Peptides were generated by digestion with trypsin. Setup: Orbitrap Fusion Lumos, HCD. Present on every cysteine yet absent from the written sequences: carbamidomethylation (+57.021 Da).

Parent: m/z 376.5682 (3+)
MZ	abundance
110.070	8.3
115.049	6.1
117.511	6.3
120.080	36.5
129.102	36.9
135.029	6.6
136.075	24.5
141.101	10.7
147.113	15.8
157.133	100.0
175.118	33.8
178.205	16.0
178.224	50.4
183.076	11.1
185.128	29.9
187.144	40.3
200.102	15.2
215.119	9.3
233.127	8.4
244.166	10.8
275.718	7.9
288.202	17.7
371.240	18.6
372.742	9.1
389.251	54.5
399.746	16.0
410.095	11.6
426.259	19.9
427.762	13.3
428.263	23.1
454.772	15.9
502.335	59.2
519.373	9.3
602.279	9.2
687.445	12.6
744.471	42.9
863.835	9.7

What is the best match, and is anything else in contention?
ALAQK[GG]LTIR, 0.99

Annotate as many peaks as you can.
157.13 [a2] | 175.12 [y1] | 185.13 [b2] | 200.10 [internal AQ] | 288.20 [y2] | 371.24 [y3-H2O] | 372.74 [y5++] | 389.25 [y3] | 427.76 [y6-H2O++] | 502.34 [y4] | 744.47 [y5]

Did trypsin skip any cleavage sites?
Zero.